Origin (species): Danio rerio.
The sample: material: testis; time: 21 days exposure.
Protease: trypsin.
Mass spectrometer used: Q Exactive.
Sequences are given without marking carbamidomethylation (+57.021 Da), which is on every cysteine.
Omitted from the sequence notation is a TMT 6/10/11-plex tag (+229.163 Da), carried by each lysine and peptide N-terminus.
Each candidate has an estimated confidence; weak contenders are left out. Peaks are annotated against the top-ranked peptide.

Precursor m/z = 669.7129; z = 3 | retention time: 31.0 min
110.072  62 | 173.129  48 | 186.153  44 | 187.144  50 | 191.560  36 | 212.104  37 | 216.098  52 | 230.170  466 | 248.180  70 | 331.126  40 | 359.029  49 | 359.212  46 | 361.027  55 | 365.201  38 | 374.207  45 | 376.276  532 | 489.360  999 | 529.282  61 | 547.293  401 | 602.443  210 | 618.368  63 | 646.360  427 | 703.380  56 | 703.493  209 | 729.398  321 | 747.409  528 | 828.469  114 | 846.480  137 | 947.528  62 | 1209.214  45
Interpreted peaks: [(489.36, "y2"), (376.28, "y1"), (747.41, "b5"), (230.17, "intact tag"), (646.36, "b4"), (547.29, "b3"), (729.40, "b5-H2O"), (602.44, "y3"), (703.49, "y4"), (846.48, "b6"), (828.47, "b6-H2O"), (618.37, "a4"), (947.53, "b7"), (529.28, "b3-H2O"), (216.10, "internal TN"), (359.21, "b1"), (331.13, "internal TND")]
Proposed sequence: ESTVTVTNDGATILK (near certain)
Molecular formula: C81[13C]8H153N19[15N]2O30; Error: -6.6 ppm; Matched intensity: 88%; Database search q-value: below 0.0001; From protein: T-complex protein 1 subunit beta (cct2, Q6PBW6); Position in protein: 58-72; Neutral mass: 2006.117 Da